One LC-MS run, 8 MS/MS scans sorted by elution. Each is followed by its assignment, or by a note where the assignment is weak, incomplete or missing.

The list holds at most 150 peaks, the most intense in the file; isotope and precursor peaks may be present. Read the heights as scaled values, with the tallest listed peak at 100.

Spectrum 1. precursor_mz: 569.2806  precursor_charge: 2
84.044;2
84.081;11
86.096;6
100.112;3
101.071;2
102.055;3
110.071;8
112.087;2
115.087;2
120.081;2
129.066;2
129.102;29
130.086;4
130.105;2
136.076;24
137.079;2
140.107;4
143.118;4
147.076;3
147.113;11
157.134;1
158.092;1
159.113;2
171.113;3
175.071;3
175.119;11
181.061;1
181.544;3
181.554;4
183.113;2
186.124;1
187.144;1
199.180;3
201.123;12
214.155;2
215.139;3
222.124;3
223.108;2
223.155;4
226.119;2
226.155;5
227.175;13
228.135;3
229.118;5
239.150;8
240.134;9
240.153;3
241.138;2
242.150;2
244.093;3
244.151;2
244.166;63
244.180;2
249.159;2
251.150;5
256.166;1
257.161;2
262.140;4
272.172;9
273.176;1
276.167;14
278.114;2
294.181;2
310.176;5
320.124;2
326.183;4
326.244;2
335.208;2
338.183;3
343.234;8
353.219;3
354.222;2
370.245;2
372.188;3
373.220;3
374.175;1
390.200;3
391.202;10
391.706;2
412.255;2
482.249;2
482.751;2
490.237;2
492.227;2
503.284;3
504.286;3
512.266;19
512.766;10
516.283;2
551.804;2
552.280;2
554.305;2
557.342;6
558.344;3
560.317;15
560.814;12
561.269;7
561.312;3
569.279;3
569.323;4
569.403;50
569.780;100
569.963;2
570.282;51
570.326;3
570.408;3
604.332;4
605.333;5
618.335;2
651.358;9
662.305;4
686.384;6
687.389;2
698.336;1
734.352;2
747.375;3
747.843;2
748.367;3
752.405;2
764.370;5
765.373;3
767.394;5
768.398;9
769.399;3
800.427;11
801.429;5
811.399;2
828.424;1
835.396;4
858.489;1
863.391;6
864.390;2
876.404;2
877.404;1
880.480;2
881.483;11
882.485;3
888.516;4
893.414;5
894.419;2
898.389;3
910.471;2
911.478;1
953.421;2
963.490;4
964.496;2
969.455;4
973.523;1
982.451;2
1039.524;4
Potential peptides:
  SSYNEK[+56.0262]TPR - fair
Peak annotations:
ion	m/z
immonium E-H2O	84.044
immonium E	102.055
immonium R-NH3	112.087
immonium Y	136.076
immonium Y isotope	137.079
a2	147.076
y1-NH3	158.092
b2	175.071
y1	175.119
y2	272.172
y2 isotope	273.176
b3-H2O	320.124
y3	373.220
y7^2	482.249
y7^2 isotope	482.751
y4	557.342
y4 isotope	558.344
p^2	569.279
y5	686.384
y5 isotope	687.389
y6	800.427
y6 isotope	801.429
y7	963.490
y7 isotope	964.496

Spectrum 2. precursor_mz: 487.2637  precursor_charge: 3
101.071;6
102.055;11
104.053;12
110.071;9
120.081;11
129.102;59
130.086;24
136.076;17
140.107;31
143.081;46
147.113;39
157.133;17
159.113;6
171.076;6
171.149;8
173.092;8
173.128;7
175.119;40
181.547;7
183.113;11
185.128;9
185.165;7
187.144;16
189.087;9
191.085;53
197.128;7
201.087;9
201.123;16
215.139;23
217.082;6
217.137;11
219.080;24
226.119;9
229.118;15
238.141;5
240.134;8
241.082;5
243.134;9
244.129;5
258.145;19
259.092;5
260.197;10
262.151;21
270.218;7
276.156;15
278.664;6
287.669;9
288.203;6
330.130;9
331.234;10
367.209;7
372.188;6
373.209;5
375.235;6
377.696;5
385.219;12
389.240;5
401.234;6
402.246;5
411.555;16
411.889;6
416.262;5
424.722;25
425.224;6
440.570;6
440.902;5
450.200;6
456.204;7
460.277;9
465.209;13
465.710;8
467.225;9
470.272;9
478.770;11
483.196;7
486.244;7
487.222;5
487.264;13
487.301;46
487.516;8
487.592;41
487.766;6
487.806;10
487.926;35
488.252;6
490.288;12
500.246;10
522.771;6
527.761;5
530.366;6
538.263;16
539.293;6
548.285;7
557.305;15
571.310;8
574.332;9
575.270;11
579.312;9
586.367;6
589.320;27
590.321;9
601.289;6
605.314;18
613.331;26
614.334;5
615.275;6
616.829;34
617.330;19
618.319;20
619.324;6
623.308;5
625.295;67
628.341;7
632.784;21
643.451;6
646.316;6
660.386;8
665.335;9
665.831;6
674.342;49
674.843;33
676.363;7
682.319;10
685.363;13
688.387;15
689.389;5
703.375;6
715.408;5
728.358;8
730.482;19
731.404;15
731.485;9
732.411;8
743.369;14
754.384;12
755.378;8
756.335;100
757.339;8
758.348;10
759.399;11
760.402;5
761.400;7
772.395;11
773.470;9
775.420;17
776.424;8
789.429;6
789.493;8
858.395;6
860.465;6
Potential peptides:
  K[+56.0262]RESQSVEEALK - fair
  [+56.0262]-KRESQSVEEALK - speculative
The peaks do not settle the modification site.
Peak annotations, assuming the first:
ion	m/z
immonium Q	101.071
immonium E	102.055
y1-H2O	129.102
y1-NH3	130.086
y1	147.113
a1	157.133
y2	260.197
y3	331.234
b6-H2O^2	377.696
y4	460.277
b3	470.272
p^3	487.264
b4-H2O	539.293
b4	557.305
y5-H2O	571.310
y5	589.320
y5 isotope	590.321
b5	685.363
y6	688.387
y6 isotope	689.389
b6-H2O	754.384
b6	772.395
y7	775.420
y7 isotope	776.424

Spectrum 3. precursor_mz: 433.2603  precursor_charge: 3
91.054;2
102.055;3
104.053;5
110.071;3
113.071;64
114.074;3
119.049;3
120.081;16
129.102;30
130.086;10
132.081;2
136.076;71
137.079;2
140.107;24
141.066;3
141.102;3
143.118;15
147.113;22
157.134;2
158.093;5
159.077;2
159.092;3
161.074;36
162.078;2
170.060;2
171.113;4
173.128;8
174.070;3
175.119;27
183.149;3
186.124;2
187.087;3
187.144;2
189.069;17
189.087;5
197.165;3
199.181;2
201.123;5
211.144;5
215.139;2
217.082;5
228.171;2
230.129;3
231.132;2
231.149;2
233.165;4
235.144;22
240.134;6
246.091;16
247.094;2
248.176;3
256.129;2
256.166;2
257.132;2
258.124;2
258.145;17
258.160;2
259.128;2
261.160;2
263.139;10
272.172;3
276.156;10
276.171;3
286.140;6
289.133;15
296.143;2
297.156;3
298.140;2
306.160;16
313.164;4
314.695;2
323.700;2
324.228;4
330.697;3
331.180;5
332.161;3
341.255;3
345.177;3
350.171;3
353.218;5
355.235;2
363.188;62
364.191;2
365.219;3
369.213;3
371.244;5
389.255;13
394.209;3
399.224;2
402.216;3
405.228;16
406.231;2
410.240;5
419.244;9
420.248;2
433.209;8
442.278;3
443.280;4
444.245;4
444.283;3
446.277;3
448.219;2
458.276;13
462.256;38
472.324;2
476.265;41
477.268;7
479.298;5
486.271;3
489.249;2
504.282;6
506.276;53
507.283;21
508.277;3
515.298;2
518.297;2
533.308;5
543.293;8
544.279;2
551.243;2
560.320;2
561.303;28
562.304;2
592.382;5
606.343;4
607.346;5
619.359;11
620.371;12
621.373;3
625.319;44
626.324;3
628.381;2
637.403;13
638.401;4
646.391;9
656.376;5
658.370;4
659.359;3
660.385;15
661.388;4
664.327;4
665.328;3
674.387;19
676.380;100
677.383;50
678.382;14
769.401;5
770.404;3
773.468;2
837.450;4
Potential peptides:
  EGKPLLK[+56.0262]AVMR - tentative
Peak annotations:
ion	m/z
a1	102.055
immonium M	104.053
y1-NH3	158.093
a2	159.077
y1	175.119
y2-NH3	289.133
b3-H2O	297.156
b3-NH3	298.140
y2	306.160
y5^2	330.697
b4-H2O	394.209
y3	405.228
y3 isotope	406.231
y4	476.265
y4 isotope	477.268
b5-NH3	508.277
b6-H2O	620.371
b6-H2O isotope	621.373
y5	660.385
y5 isotope	661.388
y6	773.468

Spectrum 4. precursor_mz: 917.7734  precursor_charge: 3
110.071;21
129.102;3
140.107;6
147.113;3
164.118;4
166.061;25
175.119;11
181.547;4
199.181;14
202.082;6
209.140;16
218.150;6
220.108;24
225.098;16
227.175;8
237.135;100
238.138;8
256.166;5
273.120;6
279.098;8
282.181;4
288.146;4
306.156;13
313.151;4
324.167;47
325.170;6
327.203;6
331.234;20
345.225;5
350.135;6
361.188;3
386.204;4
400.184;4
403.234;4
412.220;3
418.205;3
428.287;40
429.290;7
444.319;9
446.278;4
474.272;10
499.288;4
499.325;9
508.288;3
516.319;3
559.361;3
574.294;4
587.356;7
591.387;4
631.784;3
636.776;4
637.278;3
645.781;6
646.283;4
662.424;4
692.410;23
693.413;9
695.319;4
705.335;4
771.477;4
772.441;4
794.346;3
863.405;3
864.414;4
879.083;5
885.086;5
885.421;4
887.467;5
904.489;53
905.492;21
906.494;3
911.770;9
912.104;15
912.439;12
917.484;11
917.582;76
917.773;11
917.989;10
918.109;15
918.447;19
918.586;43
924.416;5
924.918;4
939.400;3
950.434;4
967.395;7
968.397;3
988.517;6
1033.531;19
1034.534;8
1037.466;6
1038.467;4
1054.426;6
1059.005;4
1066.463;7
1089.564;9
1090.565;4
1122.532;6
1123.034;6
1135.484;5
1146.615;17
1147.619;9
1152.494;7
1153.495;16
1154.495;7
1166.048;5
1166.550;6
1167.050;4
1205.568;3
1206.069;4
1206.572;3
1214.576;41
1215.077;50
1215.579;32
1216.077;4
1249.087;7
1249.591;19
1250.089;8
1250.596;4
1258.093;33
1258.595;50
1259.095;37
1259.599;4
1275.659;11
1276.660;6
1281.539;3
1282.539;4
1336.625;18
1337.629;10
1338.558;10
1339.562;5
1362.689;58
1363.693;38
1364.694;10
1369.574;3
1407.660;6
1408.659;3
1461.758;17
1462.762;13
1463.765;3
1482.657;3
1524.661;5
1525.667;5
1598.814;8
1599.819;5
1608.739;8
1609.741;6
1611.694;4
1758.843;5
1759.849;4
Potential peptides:
  VHSPSGAVEEC[+57.0215]HVSELEPDK[+56.0262]YAVR - good
Peak annotations:
ion	m/z
immonium H	110.071
y1	175.119
a2	209.140
internal HS	225.098
b2	237.135
b2 isotope	238.138
b3-H2O	306.156
internal PSGA	313.151
b3	324.167
b3 isotope	325.170
y3	345.225
internal PSGAV	412.220
y4	508.288
b12-H2O^2	636.776
b12-H2O^2 isotope	637.278
b12^2	645.781
b12^2 isotope	646.283
y5	692.410
y5 isotope	693.413
b13^2	695.319
b15-H2O^2	794.346
b9	864.414
y7-NH3	887.467
y7	904.489
y7 isotope	905.492
y7 2nd isotope	906.494
p-H2O^3	911.770
p-H2O^3 isotope	912.104
p-H2O^3 2nd isotope	912.439
p^3	917.773
p^3 isotope	918.109
p^3 2nd isotope	918.447
b17^2	924.416
b17^2 isotope	924.918
y8	1033.531
y8 isotope	1034.534
b11-H2O	1135.484
y9	1146.615
y9 isotope	1147.619
b11	1153.495
b11 isotope	1154.495
y20^2	1166.048
y20^2 isotope	1166.550
y20^2 2nd isotope	1167.050
y21-H2O^2	1205.568
y21-H2O^2 isotope	1206.069
y21-H2O^2 2nd isotope	1206.572
y21^2	1214.576
y21^2 isotope	1215.077
y21^2 2nd isotope	1215.579
y21^2 3rd isotope	1216.077
y22-H2O^2	1249.087
y22-H2O^2 isotope	1249.591
y22-H2O^2 2nd isotope	1250.089
y22-H2O^2 3rd isotope	1250.596
y22^2	1258.093
y22^2 isotope	1258.595
y22^2 2nd isotope	1259.095
y22^2 3rd isotope	1259.599
y10	1275.659
y10 isotope	1276.660
y11	1362.689
y11 isotope	1363.693
y11 2nd isotope	1364.694
y12	1461.758
y12 isotope	1462.762
y12 2nd isotope	1463.765
y13	1598.814
y13 isotope	1599.819
y14	1758.843
y14 isotope	1759.849

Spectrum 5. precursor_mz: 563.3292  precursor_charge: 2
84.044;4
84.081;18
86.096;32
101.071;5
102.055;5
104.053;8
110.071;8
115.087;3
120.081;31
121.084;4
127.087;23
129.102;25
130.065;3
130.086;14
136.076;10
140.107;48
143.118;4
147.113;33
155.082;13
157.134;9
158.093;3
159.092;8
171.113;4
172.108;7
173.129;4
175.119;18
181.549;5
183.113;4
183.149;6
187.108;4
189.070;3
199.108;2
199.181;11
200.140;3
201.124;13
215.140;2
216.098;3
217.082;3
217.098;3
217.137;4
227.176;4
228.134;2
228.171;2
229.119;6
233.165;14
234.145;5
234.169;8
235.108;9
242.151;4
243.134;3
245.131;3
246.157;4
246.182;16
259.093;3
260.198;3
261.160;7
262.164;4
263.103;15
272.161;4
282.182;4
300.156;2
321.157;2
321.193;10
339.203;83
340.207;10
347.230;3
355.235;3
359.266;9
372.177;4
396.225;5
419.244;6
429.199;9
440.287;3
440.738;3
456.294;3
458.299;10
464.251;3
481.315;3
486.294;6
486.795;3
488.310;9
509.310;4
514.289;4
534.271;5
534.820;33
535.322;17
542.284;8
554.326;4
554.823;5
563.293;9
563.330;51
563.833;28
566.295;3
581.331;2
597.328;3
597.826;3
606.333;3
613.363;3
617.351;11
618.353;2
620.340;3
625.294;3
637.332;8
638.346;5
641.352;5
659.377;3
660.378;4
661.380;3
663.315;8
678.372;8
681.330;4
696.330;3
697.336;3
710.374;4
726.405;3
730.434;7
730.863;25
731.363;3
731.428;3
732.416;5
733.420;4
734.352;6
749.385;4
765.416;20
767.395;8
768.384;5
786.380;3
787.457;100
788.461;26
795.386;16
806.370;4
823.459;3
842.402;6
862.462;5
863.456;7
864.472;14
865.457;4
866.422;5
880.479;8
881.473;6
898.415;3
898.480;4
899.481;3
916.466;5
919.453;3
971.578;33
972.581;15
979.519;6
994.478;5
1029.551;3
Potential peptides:
  GPK[+56.0262]GLEELVK - good
Peak annotations:
ion	m/z
immonium E-H2O	84.044
immonium K-NH3	84.081
immonium L/I	86.096
immonium E	102.055
a2	127.087
y1-H2O	129.102
y1-NH3	130.086
internal GL-CO	143.118
y1	147.113
b2	155.082
internal GL	171.113
internal LE-CO	215.140
y2-H2O	228.171
internal K[+56.0262]G	242.151
internal LE	243.134
y2	246.182
internal EE	259.093
internal PK[+56.0262]	282.182
internal GLE	300.156
b3-H2O	321.193
b3	339.203
b3 isotope	340.207
internal K[+56.0262]GL	355.235
y3	359.266
internal LEE	372.177
b4	396.225
internal GLEE	429.199
a5	481.315
y8^2	486.294
y8^2 isotope	486.795
y4	488.310
b5	509.310
y9^2	534.820
y9^2 isotope	535.322
p-H2O^2	554.326
p-NH3^2	554.823
p^2	563.330
p^2 isotope	563.833
internal PK[+56.0262]GLE	581.331
y5	617.351
y5 isotope	618.353
b6-H2O	620.340
b6	638.346
internal PK[+56.0262]GLEE	710.374
y6	730.434
b7-H2O	749.385
b7	767.395
y7	787.457
y7 isotope	788.461
b8-H2O	862.462
b8-NH3	863.456
b8	880.479
y8	971.578
y8 isotope	972.581

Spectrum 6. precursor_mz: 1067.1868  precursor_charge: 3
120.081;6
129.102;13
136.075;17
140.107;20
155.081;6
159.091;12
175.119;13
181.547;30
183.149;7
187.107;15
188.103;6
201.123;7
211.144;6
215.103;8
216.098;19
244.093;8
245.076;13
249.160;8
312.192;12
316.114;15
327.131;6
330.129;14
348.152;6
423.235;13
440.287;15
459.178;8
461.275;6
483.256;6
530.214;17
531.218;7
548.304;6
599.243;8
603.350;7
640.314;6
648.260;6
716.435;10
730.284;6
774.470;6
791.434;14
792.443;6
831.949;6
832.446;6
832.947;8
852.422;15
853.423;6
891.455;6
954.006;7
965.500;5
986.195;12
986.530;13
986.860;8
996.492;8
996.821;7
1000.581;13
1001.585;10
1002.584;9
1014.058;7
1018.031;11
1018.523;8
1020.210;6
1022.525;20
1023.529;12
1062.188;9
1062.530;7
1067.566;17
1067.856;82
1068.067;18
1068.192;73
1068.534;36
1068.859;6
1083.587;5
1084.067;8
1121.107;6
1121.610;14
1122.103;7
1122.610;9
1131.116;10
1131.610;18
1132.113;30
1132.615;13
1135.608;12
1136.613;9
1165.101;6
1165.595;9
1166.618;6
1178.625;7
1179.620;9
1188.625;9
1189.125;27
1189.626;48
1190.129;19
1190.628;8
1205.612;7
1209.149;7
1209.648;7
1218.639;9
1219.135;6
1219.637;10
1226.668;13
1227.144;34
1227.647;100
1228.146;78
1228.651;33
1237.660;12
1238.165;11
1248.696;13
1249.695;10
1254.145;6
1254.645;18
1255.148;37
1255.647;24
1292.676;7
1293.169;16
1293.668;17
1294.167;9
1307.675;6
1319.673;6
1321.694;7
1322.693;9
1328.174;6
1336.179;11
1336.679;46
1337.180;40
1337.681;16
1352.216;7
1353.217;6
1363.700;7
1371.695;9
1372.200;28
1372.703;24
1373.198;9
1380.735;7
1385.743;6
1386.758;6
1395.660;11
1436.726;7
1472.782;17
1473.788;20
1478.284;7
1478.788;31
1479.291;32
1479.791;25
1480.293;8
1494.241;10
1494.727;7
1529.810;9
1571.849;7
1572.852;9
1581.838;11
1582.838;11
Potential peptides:
  DVDEAYMN[+0.9840]KVELESRLEGLTDEINFLR - tentative
  DVDEAYMNKVELESRLEGLTDEIN[+0.9840]FLR - speculative
The peaks do not settle the modification site.
Peak annotations, assuming the first:
ion	m/z
immonium F	120.081
immonium Y	136.075
y1	175.119
a2	187.107
b2	215.103
b3	330.129
b4	459.178
b5	530.214
b5 isotope	531.218
y6	791.434
y6 isotope	792.443
y14^2	831.949
y14^2 isotope	832.446
y14^2 2nd isotope	832.947
y19^2	1131.116
y19^2 isotope	1131.610
y19^2 2nd isotope	1132.113
y19^2 3rd isotope	1132.615
y20-H2O^2	1179.620
y20^2	1188.625
y21^2	1254.145

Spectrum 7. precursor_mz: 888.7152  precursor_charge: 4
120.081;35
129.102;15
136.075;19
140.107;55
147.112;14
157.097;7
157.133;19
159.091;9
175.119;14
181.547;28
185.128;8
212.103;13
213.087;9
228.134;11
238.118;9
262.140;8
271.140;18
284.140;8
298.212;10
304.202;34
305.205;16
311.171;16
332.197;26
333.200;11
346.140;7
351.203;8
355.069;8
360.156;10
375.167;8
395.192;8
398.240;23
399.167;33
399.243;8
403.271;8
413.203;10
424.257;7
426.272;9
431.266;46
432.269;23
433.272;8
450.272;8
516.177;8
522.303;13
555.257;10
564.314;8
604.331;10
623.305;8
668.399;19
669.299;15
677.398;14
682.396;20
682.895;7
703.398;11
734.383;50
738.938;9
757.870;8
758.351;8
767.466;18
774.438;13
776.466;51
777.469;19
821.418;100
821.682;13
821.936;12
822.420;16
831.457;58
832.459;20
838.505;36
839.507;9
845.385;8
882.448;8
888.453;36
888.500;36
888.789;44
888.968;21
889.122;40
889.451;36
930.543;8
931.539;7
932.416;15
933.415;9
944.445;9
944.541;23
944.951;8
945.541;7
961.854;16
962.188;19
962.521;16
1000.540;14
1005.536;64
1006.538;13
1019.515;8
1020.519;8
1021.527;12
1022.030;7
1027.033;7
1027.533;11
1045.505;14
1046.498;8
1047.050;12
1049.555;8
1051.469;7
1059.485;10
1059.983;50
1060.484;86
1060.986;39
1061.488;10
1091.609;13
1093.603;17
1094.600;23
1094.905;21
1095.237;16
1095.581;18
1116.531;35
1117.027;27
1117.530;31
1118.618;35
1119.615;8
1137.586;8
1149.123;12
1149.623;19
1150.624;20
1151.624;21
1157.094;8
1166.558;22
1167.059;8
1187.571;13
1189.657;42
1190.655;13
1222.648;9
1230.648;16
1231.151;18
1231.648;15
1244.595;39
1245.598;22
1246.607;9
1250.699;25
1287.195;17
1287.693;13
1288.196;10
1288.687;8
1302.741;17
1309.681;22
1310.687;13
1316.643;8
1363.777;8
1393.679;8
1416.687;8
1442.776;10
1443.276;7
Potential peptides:
  VGNPWDPNVLYGPLHTK[+56.0262]QAVSMFLGAVEEAKK - speculative
Peak annotations:
ion	m/z
immonium F	120.081
a2	129.102
immonium Y	136.075
y1	147.112
b2	157.097
immonium W	159.091
internal GAV	228.134
b3	271.140
internal PNV	311.171
internal PWD	399.167
internal PNVL	424.257
y5	604.331
b6	669.299
y6	703.398
y7	774.438
b15-H2O^2	821.418
y8	831.457
y8 isotope	832.459
y9	944.541
y9 isotope	945.541
y26^3	961.854
y26^3 isotope	962.188
y26^3 2nd isotope	962.521
y10	1091.609
y21^2	1149.123
y21^2 isotope	1149.623
y11	1222.648
y22^2	1230.648
y22^2 isotope	1231.151
y22^2 2nd isotope	1231.648
y23^2	1287.195
y23^2 isotope	1287.693
y23^2 2nd isotope	1288.196
y23^2 3rd isotope	1288.687
y12	1309.681
y12 isotope	1310.687

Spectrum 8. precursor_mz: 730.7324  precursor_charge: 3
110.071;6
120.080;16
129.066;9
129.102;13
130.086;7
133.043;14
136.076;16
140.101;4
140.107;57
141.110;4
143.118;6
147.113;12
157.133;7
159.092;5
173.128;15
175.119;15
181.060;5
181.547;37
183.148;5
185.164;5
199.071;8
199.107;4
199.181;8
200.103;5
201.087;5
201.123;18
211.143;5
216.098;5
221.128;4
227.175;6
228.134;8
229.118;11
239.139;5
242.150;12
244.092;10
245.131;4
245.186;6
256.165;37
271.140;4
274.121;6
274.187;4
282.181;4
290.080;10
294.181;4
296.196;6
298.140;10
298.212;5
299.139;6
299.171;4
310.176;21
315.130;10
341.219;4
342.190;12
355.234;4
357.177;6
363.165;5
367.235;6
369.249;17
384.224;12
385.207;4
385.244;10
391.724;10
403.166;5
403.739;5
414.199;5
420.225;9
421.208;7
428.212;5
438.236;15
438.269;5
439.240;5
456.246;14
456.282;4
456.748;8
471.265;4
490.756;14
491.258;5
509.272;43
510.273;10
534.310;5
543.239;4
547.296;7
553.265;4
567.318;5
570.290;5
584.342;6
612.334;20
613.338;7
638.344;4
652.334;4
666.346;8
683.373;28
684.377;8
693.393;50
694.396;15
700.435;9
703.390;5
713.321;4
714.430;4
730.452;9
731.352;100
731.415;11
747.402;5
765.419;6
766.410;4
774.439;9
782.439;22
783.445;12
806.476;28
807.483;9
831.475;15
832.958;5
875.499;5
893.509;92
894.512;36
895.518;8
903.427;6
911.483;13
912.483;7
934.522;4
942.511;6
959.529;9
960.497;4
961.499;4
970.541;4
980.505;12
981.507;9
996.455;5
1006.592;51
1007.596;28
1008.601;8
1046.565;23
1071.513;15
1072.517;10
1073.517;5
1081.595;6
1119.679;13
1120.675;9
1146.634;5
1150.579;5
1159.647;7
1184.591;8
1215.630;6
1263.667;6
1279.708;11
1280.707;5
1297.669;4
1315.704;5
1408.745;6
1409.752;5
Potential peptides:
  AK[+56.0262]INEAVEC[+57.0215]LLSLK[+56.0262]AQYK - good
Peak annotations:
ion	m/z
y1-H2O	129.102
y1-NH3	130.086
immonium C(cam)	133.043
immonium Y	136.076
y1	147.113
internal LS-CO	173.128
internal LL-CO	199.181
internal AQ	200.103
internal EA	201.087
internal LS	201.123
internal NE-CO	216.098
internal LL	227.175
internal IN	228.134
internal VE	229.118
b2-NH3	239.139
b4^2	242.150
internal NE	244.092
b2	256.165
internal C[+57.0215]L	274.121
internal EC[+57.0215]	290.080
internal K[+56.0262]I	298.212
y2	310.176
internal NEA	315.130
b6^2	342.190
internal INE	357.177
internal AQY	363.165
internal SLK[+56.0262]-H2O	367.235
b3	369.249
internal K[+56.0262]AQ	384.224
internal SLK[+56.0262]	385.244
b7^2	391.724
internal EC[+57.0215]L	403.166
y6^2	403.739
internal NEAV	414.199
y3-H2O	420.225
y3-NH3	421.208
internal INEA	428.212
y3	438.236
y3 isotope	439.240
b8^2	456.246
internal SLK[+56.0262]A	456.282
b8^2 isotope	456.748
y4-H2O	491.258
y4	509.272
y4 isotope	510.273
a5	584.342
b5	612.334
b5 isotope	613.338
b6-NH3	666.346
b6	683.373
b6 isotope	684.377
y5	693.393
y5 isotope	694.396
b7-NH3	765.419
b7	782.439
b7 isotope	783.445
y6	806.476
y6 isotope	807.483
y7-H2O	875.499
y7	893.509
y7 isotope	894.512
y7 2nd isotope	895.518
b8	911.483
b8 isotope	912.483
y8	1006.592
y8 isotope	1007.596
y8 2nd isotope	1008.601
b9	1071.513
b9 isotope	1072.517
b9 2nd isotope	1073.517
y9	1119.679
y9 isotope	1120.675
b10	1184.591
y10	1279.708
y10 isotope	1280.707
y11	1408.745
y11 isotope	1409.752

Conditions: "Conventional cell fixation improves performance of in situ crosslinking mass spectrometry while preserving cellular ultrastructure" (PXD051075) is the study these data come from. Organisms in this study: Escherichia coli and Homo sapiens. The sample: strain: A549; material: cells; treatment: no fixation; dose: 1 mM labeling reagent; time: 30 min labeling; medium: Ham's F-12K with 10% FBS. Proteolytic enzyme: trypsin. Instrument used: Orbitrap Eclipse. Fragmentation used: HCD.